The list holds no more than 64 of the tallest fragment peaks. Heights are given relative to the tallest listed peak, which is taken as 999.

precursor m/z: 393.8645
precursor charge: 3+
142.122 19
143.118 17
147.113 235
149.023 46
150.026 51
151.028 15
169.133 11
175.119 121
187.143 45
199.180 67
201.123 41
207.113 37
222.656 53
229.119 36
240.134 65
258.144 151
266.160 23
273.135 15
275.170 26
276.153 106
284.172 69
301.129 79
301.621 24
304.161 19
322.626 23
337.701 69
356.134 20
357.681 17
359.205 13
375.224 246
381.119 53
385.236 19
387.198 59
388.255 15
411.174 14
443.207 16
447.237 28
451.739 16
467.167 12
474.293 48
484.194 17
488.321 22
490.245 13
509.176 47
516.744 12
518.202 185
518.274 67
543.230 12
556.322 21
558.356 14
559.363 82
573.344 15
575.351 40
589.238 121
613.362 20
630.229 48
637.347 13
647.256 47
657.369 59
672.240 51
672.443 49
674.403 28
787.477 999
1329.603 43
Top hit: NYHQYVVEK (confident, 99%)
Chemical formula: C54H78N14O16 | Calculated mass: 1178.5720 Da | Error: -0.3 ppm | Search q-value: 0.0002
Labelled peaks: y1 at 147.113; y2 at 276.153; y3 at 375.224; y4 at 474.293; y5 at 637.347; y7++ at 451.739; b4 at 543.230; y2-H2O at 258.144

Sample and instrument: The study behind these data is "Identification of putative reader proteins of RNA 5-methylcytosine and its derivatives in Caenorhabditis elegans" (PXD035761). This sample is of Caenorhabditis elegans origin. Whole-worm lysate pulldown with biotinylated modified RNA baits; TCEP reduction, iodoacetamide alkylation, Lys-C/trypsin digestion, C18 desalting; nano RP-LC (50 cm EASY-Spray C18, 4 h gradient) on Q Exactive, DDA top-15 HCD; MaxQuant, iBAQ. Experimental condition: material: whole worm lysate, RNA bait pulldown; time: gravid adult; medium: NGM plates with E. coli HB101. The proteins were cleaved with trypsin. The data come from Q Exactive. Processing: isotope clusters collapsed and converted to charge 1; other peaks left as measured.